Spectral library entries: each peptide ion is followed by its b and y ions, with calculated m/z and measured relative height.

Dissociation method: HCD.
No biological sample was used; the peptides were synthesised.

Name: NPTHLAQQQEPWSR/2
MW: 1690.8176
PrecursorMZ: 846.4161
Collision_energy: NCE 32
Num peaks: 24
175.1190 9 y1+
212.1030 17 b2+
262.1510 6 y2+
313.1506 6 b3+
448.2303 3 y3+
450.2096 18 b4+
545.2831 58 y4+
563.2936 18 b5+
634.3307 12 b6+
674.3256 11 y5+
690.3444 51 y11++
740.8682 12 y12++
762.3893 6 b7+
789.3946 25 y13++
802.3842 15 y6+
890.4479 5 b8+
930.4428 21 y7+
1018.5065 4 b9+
1058.5013 34 y8+
1129.5385 100 y9+
1147.5491 16 b10+
1242.6226 61 y10+
1379.6815 37 y11+
1480.7291 11 y12+

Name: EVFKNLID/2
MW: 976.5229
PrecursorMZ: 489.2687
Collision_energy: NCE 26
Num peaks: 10
134.0448 43 y1+
229.1183 16 b2+
247.1288 19 y2+
366.2080 6 b6++
375.2133 3 y6++
602.3508 12 y5+
618.3246 4 b5+
731.4086 100 b6+
749.4192 56 y6+
844.4927 9 b7+

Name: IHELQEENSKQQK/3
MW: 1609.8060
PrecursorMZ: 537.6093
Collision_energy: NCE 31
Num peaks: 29
147.1128 17 y1+
251.1503 100 b2+
275.1714 11 y2+
309.6821 7 y5++
311.1714 4 b5++
366.7036 15 y6++
375.6927 2 b6++
380.1928 48 b3+
403.2299 13 y3+
431.2249 11 y7++
493.2769 17 b4+
495.7462 4 y8++
531.3250 13 y4+
559.7755 15 y9++
616.3175 35 y10++
618.3569 24 y5+
621.3355 17 b5+
668.8282 7 b11++
680.8388 96 y11++
732.3999 43 y6+
732.8575 4 b12++
749.3682 30 y12++
750.3781 28 b6+
861.4424 20 y7+
879.4207 11 b7+
990.4850 26 y8+
993.4636 2 b8+
1080.4956 2 b9+
1118.5437 9 y9+

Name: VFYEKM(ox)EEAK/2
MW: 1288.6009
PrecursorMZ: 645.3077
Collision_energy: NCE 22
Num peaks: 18
147.1128 14 y1+
218.1499 47 y2+
247.1441 41 b2+
347.1925 7 y3+
410.2074 10 b3+
440.7077 3 y7++
476.2351 4 y4+
522.2393 100 y8++
539.2500 11 b4+
595.7736 53 y9++
623.2705 13 y5+
667.3450 5 b5+
751.3655 21 y6+
880.4081 23 y7+
943.4230 6 b7+
1043.4714 61 y8+
1072.4656 34 b8+
1143.5027 13 b9+

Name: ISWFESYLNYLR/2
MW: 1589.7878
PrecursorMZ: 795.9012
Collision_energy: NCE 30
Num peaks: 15
175.1190 22 y1+
201.1234 9 b2+
288.2030 9 y2+
387.2027 11 b3+
451.2664 12 y3+
534.2711 2 b4+
565.3093 32 y4+
663.3137 2 b5+
678.3933 40 y5+
841.4567 35 y6+
928.4887 91 y7+
1057.5312 100 y8+
1204.5997 82 y9+
1390.6790 11 y10+
1477.7111 12 y11+

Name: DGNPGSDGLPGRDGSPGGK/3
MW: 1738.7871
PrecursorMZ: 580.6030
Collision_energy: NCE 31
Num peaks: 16
147.1128 1 y1+
173.0557 9 b2+
204.1343 2 y2+
287.0986 13 b3+
358.2085 8 y4+
464.2358 20 y10++
502.2620 4 y6+
520.7778 2 y11++
549.2885 18 y12++
606.8020 8 y13++
650.3180 15 y14++
678.8287 30 y15++
727.3552 100 y16++
830.4115 1 y9+
927.4643 19 y10+
1097.5698 4 y12+

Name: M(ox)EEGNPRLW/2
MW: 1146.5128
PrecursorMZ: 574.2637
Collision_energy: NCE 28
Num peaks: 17
205.0972 28 y1+
277.0853 45 b2+
286.1712 1 y4++
318.1812 7 y2+
406.1279 33 b3+
415.6767 5 b7++
463.1493 3 b4+
472.2187 6 b8++
474.2823 4 y3+
571.3351 100 y4+
577.1923 12 b5+
685.3780 14 y5+
742.3995 77 y6+
830.3461 5 b7+
871.4421 78 y7+
943.4302 8 b8+
1000.4847 18 y8+

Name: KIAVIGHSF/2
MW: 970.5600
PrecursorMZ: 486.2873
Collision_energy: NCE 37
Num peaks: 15
166.0863 70 y1+
242.1863 20 b2+
253.1183 40 y2+
313.2234 15 b3+
360.2318 20 b7++
390.1772 90 y3+
403.7478 10 b8++
412.2918 10 b4+
447.1987 80 y4+
560.2827 75 y5+
582.3973 30 b6+
659.3511 30 y6+
719.4563 10 b7+
730.3882 100 y7+
843.4723 25 y8+

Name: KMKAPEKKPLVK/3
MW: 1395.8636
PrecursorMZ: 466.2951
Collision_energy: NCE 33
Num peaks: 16
147.1128 77 y1+
246.1812 45 y2+
260.1427 52 b2+
356.7576 23 y6++
456.3181 100 y4+
459.2748 19 b4+
469.8053 71 y8++
505.3239 29 y9++
569.3713 48 y10++
584.4130 32 y5+
634.8916 64 y11++
685.3702 32 b6+
712.5080 23 y6+
813.4651 29 b7+
938.6033 58 y8+
1009.6404 16 y9+

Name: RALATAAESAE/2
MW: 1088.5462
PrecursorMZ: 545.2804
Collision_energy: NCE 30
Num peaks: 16
148.0604 100 y1+
219.0975 61 y2+
292.6794 12 b6++
306.1296 21 y3+
328.1979 37 b7++
341.2296 5 b3+
392.7192 26 b8++
412.2667 11 b4+
435.1722 4 y4+
436.2352 19 b9++
513.3143 19 b5+
584.3515 81 b6+
655.3886 88 b7+
784.4312 93 b8+
871.4632 60 b9+
942.5003 43 b10+

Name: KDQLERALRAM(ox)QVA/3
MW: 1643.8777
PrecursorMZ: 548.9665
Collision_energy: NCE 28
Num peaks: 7
189.1234 8 y2+
516.2925 15 y9++
637.3559 8 y11++
701.3852 31 y12++
728.8881 31 b12++
758.8987 100 y13++
778.4223 15 b13++

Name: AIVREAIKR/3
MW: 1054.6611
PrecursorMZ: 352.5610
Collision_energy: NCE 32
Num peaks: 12
175.1190 33 y1+
185.1284 3 b2+
244.1712 1 y4++
303.2139 8 y2+
386.7430 8 y6++
416.2980 4 y3+
436.2773 100 y7++
487.3351 6 y4+
492.8193 38 y8++
569.3406 8 b5+
616.3777 12 y5+
640.3777 2 b6+

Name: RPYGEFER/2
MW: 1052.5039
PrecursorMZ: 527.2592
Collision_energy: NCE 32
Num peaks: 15
175.1190 100 y1+
254.1611 13 b2+
304.1616 2 y2+
417.2245 3 b3+
440.2034 3 b7++
449.2087 26 y7++
451.2299 26 y3+
474.2459 5 b4+
580.2725 2 y4+
603.2885 40 b5+
637.2940 13 y5+
750.3569 23 b6+
800.3574 21 y6+
879.3995 52 b7+
897.4101 98 y7+

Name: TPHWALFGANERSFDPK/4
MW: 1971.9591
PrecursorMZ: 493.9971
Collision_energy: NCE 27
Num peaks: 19
147.1128 7 y1+
244.1656 100 y2+
297.1501 3 y5++
336.1666 2 b3+
353.6872 3 b6++
423.2070 3 y11+++
427.2214 2 b7++
455.7321 1 b8++
496.7434 2 y8++
522.2460 2 b4+
532.2620 2 y9++
560.7727 32 y10++
593.2930 22 y5+
624.6444 2 y16+++
634.3069 31 y11++
690.8440 4 b12++
706.3671 20 b6+
853.4355 2 b7+
910.4570 2 b8+